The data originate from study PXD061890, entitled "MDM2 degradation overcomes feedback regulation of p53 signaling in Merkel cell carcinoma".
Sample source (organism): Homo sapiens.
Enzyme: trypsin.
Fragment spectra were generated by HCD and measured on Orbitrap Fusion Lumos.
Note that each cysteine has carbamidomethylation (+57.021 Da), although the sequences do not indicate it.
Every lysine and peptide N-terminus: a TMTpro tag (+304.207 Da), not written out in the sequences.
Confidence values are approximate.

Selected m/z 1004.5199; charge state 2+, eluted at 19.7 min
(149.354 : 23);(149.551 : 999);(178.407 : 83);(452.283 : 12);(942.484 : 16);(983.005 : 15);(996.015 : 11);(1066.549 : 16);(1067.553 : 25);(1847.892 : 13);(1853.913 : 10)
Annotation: y_10 1066.55; b_1 +F 452.28; b_7 942.48; prec-NH3++ 996.02
Best match: FGSTGSTPPVSPTPSER, 0.60